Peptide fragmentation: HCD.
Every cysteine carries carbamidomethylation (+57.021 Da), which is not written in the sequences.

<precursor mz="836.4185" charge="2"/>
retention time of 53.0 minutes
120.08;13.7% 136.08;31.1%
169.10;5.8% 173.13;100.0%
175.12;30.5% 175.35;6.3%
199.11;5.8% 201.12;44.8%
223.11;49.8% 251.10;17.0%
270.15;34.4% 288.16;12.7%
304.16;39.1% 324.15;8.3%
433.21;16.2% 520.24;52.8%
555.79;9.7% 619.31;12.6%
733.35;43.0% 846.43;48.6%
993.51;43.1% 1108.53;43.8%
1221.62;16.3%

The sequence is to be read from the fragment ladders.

The uncharged mass of the precursor at m/z 836.4185 (2+) is 1670.822 Da.

y ions read from the C-terminal end; the starting point is water plus a proton (19.018):
y1 175.12: +156.10 = R
y2 304.16: +129.04 = E
y3 433.21: +129.05 = E
y4 520.24: +87.03 = S
y5 619.31: +99.07 = V
y6 733.35: +114.04 = N
y7 846.43: +113.08 = L/I
y8 993.51: +147.08 = F
y9 1108.53: +115.02 = D
y10 1221.62: +113.09 = L/I
Delta mass, final y ion to intact peptide (MH+): 450.21 = a stretch that the mass alone does not identify

b ions: N-terminus first, starting mass one proton (1.007):
b2 201.12: +200.11 = a gap consistent with L/I + S, or T + V
b3 288.16: +87.04 = S

Given the precursor mass, the b ion at 288.16 and the y ion at 1221.62 break bonds that are 163.06 apart: Y

Reading, N- to C-terminus: [200.11 Da]SYLDFLNVSEER (unresolved stretches are given as masses). L stands for leucine or isoleucine, which have the same mass.

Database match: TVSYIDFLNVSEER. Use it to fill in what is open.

TV accounts for the 200.11 gap (calc. 200.116).
The whole peptide comes to 1670.815 Da, against 1670.822 measured.

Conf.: 0.99
Ions assigned:
  173.13 a2
  520.24 y4
  223.11 int SY-CO
  846.43 y7
  201.12 b2
  1108.53 y9
  993.51 y8
  733.35 y6
  304.16 y2
  270.15 b3-H2O
  136.08 imm(Y)
  175.12 y1
  251.10 int SY
  1221.62 y10
  433.21 y3
  120.08 imm(F)
  288.16 b3
  619.31 y5